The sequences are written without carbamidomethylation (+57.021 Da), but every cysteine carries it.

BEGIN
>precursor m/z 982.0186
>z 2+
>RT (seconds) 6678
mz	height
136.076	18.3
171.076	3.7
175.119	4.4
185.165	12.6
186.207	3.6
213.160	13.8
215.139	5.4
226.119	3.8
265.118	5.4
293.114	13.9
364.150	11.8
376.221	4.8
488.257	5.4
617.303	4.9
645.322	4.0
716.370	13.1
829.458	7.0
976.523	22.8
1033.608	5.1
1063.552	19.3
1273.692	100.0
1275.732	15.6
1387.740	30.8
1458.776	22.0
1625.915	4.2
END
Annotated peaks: 136.076 = imm Y, 175.119 = y1, 185.165 = a2, 213.160 = b2, 265.118 = internal YE-CO, 293.114 = internal YE, 364.150 = internal YEA, 376.221 = b3, 488.257 = y5, 617.303 = y6, 716.370 = y7, 829.458 = y8, 976.523 = y9, 1063.552 = y10, 1273.692 = y12, 1387.740 = y13, 1458.776 = y14
Candidate: LVYEANPLSFIVEQAGGR - secure
Modified residues: none
Molecular formula: C89H139N23O27
Theoretical neutral mass: 1962.0211 Da
Bonds covered: 12 of 17
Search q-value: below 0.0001
Neutral mass: 1962.023 Da

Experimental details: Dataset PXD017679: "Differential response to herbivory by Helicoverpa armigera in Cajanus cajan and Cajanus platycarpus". Organism of origin: Cajanus cajan. Conditions of this sample: material: leaf. The peptides come from proteins digested with trypsin. The instrument in this experiment was Q Exactive HF.